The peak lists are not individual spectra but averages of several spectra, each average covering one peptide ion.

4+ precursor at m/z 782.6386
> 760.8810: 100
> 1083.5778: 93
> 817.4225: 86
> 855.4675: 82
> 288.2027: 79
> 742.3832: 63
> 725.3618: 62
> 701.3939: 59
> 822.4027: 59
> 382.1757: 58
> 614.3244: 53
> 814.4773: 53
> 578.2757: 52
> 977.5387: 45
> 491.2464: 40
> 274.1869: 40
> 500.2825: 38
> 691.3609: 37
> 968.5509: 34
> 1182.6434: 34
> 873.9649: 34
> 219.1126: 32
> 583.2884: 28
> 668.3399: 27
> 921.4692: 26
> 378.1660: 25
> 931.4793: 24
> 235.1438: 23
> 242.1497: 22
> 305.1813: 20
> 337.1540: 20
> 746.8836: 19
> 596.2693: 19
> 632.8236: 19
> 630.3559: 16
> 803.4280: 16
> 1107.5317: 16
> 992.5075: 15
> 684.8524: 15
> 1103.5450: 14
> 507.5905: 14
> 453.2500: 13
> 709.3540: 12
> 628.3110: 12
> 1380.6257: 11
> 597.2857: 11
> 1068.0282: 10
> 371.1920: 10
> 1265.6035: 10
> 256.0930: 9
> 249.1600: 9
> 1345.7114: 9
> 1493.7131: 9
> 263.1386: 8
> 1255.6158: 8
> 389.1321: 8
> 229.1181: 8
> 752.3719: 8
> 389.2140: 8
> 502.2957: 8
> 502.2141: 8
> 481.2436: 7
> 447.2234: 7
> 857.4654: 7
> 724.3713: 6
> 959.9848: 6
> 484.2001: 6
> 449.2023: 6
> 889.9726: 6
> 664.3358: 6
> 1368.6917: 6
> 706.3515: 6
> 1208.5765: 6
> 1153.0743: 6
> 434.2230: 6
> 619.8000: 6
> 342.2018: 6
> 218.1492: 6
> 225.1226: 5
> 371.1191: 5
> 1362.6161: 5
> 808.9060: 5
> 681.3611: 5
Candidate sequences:
1. NPRPTRAEAGDVAN[+0.9840]AILDGTDAVMLSGESAK | 99%
Mods: deamidation on N14 | Matched intensity: 22% | From protein: Pyruvate kinase I (pykF, P0AD61) | Species: Escherichia coli
Peaks accounted for: 218.1492 = y2, 305.1813 = y3, 342.2018 = internal ILD, 371.1920 = internal AN[+0.9840]AI, 389.1321 = internal DGTD, 434.2230 = y4, 491.2464 = y5, 578.2757 = y6, 583.2884 = b11 2+, 632.8236 = b12 2+, 668.3399 = b13 2+, 691.3609 = y7, 752.3719 = b15-H2O 2+, 808.9060 = b16-H2O 2+, 822.4027 = y8, 921.4692 = y9, 992.5075 = y10, 1107.5317 = y11, 1208.5765 = y12, 1265.6035 = y13, 1362.6161 = y14-H2O, 1380.6257 = y14, 1493.7131 = y15

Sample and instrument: Organism: Escherichia coli. The experiment used HCD for fragmentation.